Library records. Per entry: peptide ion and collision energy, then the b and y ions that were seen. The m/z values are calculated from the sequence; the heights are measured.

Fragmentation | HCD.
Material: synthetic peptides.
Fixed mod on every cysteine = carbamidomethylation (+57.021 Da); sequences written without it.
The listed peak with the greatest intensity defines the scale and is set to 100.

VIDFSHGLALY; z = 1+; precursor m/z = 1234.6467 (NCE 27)
213.16 → 1 (b2)
295.17 → 1 (y2)
328.19 → 3 (b3)
475.26 → 1 (b4)
536.31 → 1 (y5)
562.29 → 4 (b5)
673.37 → 26 (y6)
699.35 → 26 (b6)
756.37 → 44 (b7)
760.40 → 10 (y7)
869.45 → 73 (b8)
907.47 → 12 (y8)
940.49 → 100 (b9)
1022.49 → 8 (y9)
1053.57 → 75 (b10)
1135.58 → 1 (y10)

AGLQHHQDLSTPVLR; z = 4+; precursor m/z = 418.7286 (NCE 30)
129.07 → 3 (b2)
175.12 → 33 (y1)
242.15 → 6 (b3)
242.67 → 59 (y4++)
288.20 → 69 (y2)
296.48 → 3 (b8+++)
322.67 → 1 (b6++)
386.70 → 7 (b7++)
387.27 → 65 (y3)
444.21 → 100 (b8++)
484.32 → 100 (y4)
500.75 → 31 (b9++)
507.27 → 3 (b5)
544.27 → 16 (b10++)
594.79 → 5 (b11++)
644.33 → 7 (b6)
672.40 → 1 (y6)
772.38 → 3 (b7)
887.41 → 8 (b8)
1000.50 → 3 (b9)

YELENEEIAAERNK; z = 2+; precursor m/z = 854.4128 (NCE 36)
147.11 → 1 (y1)
261.16 → 5 (y2)
293.11 → 100 (b2)
406.20 → 13 (b3)
417.26 → 16 (y3)
535.24 → 5 (b4)
546.30 → 12 (y4)
617.34 → 23 (y5)
651.82 → 5 (y11++)
688.37 → 64 (y6)
708.36 → 5 (y12++)
778.33 → 2 (b6)
801.46 → 42 (y7)
930.50 → 46 (y8)
1059.54 → 27 (y9)
1173.59 → 39 (y10)
1302.63 → 25 (y11)
1415.71 → 14 (y12)

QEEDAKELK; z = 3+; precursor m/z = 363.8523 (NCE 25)
147.11 → 26 (y1)
259.17 → 4 (y4++)
260.20 → 30 (y2)
294.69 → 100 (y5++)
352.20 → 16 (y6++)
389.24 → 12 (y3)
416.72 → 13 (y7++)
481.25 → 8 (y8++)
517.33 → 10 (y4)
588.37 → 5 (y5)
703.40 → 5 (y6)

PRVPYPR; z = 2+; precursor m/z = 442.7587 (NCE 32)
175.12 → 42 (y1)
225.64 → 2 (b4++)
254.16 → 47 (b2)
272.17 → 14 (y2)
307.18 → 2 (b5++)
353.23 → 13 (b3)
355.70 → 2 (b6++)
394.23 → 14 (y6++)
435.24 → 5 (y3)
450.28 → 2 (b4)
532.29 → 100 (y4)
613.35 → 78 (b5)
631.36 → 69 (y5)
710.40 → 19 (b6)

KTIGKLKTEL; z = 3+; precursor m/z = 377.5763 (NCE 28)
132.10 → 100 (y1)
230.15 → 12 (b2)
261.14 → 3 (y2)
264.68 → 2 (b5++)
302.19 → 7 (y5++)
321.22 → 5 (b6++)
343.23 → 15 (b3)
362.19 → 12 (y3)
366.24 → 28 (y6++)
385.27 → 5 (b7++)
394.75 → 25 (y7++)
400.26 → 25 (b4)
435.79 → 6 (b8++)
451.29 → 28 (y8++)
490.29 → 61 (y4)
500.31 → 33 (b9++)
501.81 → 78 (y9++)
528.35 → 25 (b5)
603.37 → 52 (y5)
641.43 → 17 (b6)
731.47 → 6 (y6)
769.53 → 4 (b7)
788.49 → 66 (y7)
901.57 → 1 (y8)

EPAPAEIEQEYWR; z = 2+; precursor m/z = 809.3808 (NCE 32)
175.12 → 25 (y1)
227.10 → 13 (b2)
298.14 → 93 (b3)
361.20 → 21 (y2)
395.19 → 2 (b4)
466.23 → 2 (b5)
524.26 → 30 (y3)
595.27 → 1 (b6)
612.29 → 1 (y9++)
653.30 → 23 (y4)
660.81 → 55 (y10++)
696.33 → 7 (y11++)
744.86 → 2 (y12++)
781.36 → 49 (y5)
910.41 → 100 (y6)
1023.49 → 87 (y7)
1152.53 → 74 (y8)
1223.57 → 50 (y9)
1320.62 → 86 (y10)
1391.66 → 21 (y11)

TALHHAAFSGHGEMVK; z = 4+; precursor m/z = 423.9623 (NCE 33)
147.11 → 100 (y1)
173.09 → 46 (b2)
234.12 → 23 (y6+++)
246.18 → 17 (y2)
280.65 → 6 (b5++)
316.17 → 5 (b6++)
350.68 → 26 (y6++)
351.69 → 10 (b7++)
377.22 → 15 (y3)
379.19 → 11 (y7++)
396.53 → 3 (b12+++)
422.70 → 27 (y8++)
424.20 → 34 (y12+++)
439.54 → 9 (b13+++)
468.74 → 3 (b9++)
469.89 → 42 (y13+++)
496.24 → 22 (y9++)
497.25 → 7 (b10++)
506.26 → 5 (y4)
507.59 → 9 (y14+++)
531.26 → 12 (y15+++)
531.76 → 12 (y10++)
560.29 → 10 (b5)
563.29 → 49 (y5)
565.78 → 2 (b11++)
567.27 → 19 (y11++)
594.29 → 9 (b12++)
635.80 → 45 (y12++)
658.81 → 12 (b13++)
700.34 → 12 (y6)
702.37 → 5 (b7)
704.33 → 3 (y13++)
757.37 → 20 (y7)
844.40 → 23 (y8)
1062.50 → 13 (y10)
1133.54 → 6 (y11)

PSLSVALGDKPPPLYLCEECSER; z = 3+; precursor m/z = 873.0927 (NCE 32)
175.12 → 15 (y1)
185.09 → 42 (b2)
298.18 → 25 (b3)
304.16 → 4 (y2)
385.21 → 30 (b4)
391.19 → 5 (y3)
484.28 → 10 (b5)
485.17 → 6 (y7++)
533.30 → 3 (b11++)
541.72 → 3 (y8++)
551.22 → 12 (y4)
555.31 → 19 (b6)
668.40 → 7 (b7)
680.27 → 13 (y5)
728.32 → 11 (y11++)
768.43 → 7 (b15++)
776.84 → 47 (y12++)
809.31 → 18 (y6)
825.37 → 100 (y13++)
840.45 → 9 (b9)
889.42 → 16 (y14++)
946.93 → 3 (y15++)
968.54 → 7 (b10)
969.34 → 41 (y7)
975.44 → 27 (y16++)
1031.98 → 20 (y17++)
1065.59 → 3 (b11)
1067.50 → 35 (y18++)
1082.42 → 24 (y8)
1117.04 → 13 (y19++)
1160.55 → 22 (y20++)
1217.09 → 9 (y21++)
1245.49 → 23 (y9)
1260.61 → 14 (y22++)
1358.57 → 5 (y10)
1455.62 → 22 (y11)
1552.68 → 33 (y12)
1649.73 → 55 (y13)

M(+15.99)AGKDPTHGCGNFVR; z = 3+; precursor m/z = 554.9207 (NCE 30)
175.12 → 22 (y1)
219.08 → 17 (b2)
276.10 → 2 (b3)
405.19 → 3 (y7++)
427.69 → 3 (b8++)
456.21 → 3 (b9++)
473.72 → 53 (y8++)
519.22 → 41 (b5)
524.24 → 13 (y9++)
572.77 → 100 (y10++)
592.32 → 12 (y5)
616.28 → 3 (b6)
630.28 → 44 (y11++)
694.33 → 8 (y12++)
717.32 → 10 (b7)
722.84 → 60 (y13++)
752.35 → 15 (y6)
758.36 → 32 (y14++)
809.37 → 70 (y7)
946.43 → 12 (y8)
1144.53 → 9 (y10)

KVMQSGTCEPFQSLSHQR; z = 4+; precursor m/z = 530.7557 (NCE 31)
175.12 → 13 (y1)
220.62 → 3 (y3++)
228.17 → 3 (b2)
264.14 → 3 (y4++)
303.18 → 9 (y2)
320.68 → 2 (y5++)
359.21 → 5 (b3)
364.20 → 8 (y6++)
366.69 → 8 (b7++)
367.19 → 33 (y9+++)
428.23 → 7 (y7++)
440.24 → 13 (y3)
487.27 → 6 (b4)
501.76 → 20 (y8++)
527.27 → 31 (y4)
550.29 → 100 (y9++)
574.30 → 3 (b5)
614.81 → 7 (y10++)
631.32 → 14 (b6)
640.35 → 15 (y5)
694.82 → 11 (y11++)
727.38 → 38 (y6)
732.37 → 16 (b7)
855.44 → 28 (y7)
892.40 → 4 (b8)
1002.51 → 12 (y8)
1099.56 → 10 (y9)

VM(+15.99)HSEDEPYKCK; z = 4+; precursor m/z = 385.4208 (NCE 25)
147.11 → 2 (y1)
192.59 → 5 (b3++)
218.12 → 1 (y3++)
247.11 → 1 (b2)
300.63 → 2 (b5++)
307.14 → 11 (y2)
348.18 → 49 (y5++)
358.14 → 7 (b6++)
384.17 → 5 (b3)
385.84 → 3 (y9+++)
412.70 → 7 (y6++)
422.66 → 6 (b7++)
431.52 → 9 (y10+++)
435.24 → 11 (y3)
470.22 → 13 (y7++)
471.19 → 3 (b8++)
480.54 → 100 (y11+++)
534.74 → 5 (y8++)
578.25 → 25 (y9++)
598.30 → 9 (y4)
600.24 → 1 (b5)
646.78 → 4 (y10++)
695.35 → 14 (y5)
715.27 → 5 (b6)
844.31 → 5 (b7)
939.42 → 2 (y7)